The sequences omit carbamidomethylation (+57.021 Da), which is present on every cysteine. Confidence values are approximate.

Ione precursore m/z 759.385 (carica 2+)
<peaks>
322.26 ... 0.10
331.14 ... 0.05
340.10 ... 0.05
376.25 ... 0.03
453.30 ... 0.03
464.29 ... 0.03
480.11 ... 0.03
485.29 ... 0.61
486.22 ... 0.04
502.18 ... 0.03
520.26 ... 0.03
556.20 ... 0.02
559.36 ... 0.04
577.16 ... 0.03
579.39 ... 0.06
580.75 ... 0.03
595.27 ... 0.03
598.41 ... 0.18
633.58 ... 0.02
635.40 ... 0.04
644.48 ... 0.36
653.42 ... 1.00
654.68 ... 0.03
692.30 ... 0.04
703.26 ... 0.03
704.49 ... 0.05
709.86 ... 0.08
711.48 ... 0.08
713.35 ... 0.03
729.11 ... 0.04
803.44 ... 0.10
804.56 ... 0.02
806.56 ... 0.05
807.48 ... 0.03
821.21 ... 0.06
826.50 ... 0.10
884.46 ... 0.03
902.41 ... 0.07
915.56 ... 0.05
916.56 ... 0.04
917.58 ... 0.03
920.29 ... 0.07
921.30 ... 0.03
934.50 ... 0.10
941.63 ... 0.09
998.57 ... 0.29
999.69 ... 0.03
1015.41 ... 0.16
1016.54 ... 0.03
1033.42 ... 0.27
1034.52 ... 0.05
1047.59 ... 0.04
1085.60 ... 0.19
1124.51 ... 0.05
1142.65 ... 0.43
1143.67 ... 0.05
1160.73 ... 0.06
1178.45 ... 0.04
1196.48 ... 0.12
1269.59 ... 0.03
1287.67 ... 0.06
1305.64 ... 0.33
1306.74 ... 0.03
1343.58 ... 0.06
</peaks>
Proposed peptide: VLYGSGDDLIYFR
Assignment confidence: very strong
Other contenders: nothing close
Modifications: none | Molecular formula: C71H104N16O21 | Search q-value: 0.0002 | From protein: UvrABC system protein A (uvrA, O34863) | Organism: Bacillus subtilis | Precursor neutral mass: 1516.755 Da | Residues the ladder does not order: none
Labelled peaks:
322.26 y2
376.25 b3
485.29 y3
486.22 y3 isotope
520.26 b5
559.36 b6-H2O
598.41 y4
644.48 y11-H2O++
653.42 y11++
692.30 b7
709.86 y12++
711.48 y5
826.50 y6
902.41 b9-H2O
941.63 y7
998.57 y8
999.69 y8 isotope
1033.42 b10
1034.52 b10 isotope
1085.60 y9
1124.51 y10-H2O
1142.65 y10
1143.67 y10 isotope
1196.48 b11
1287.67 y11-H2O
1305.64 y11
1306.74 y11 isotope
1343.58 b12

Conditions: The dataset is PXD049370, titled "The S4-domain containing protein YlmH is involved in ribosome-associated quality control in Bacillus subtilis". Sample source (organism): Bacillus subtilis subsp. subtilis str. 168. Recorded for this sample: strain: 168; material: cells; medium: LB; extract: anti-FLAG affinity pull-down, in-gel tryptic digest. Digest: trypsin. What were the spectra measured on? Q Exactive Plus. Low-resolution MS/MS; allow 0.5 m/z on fragment masses.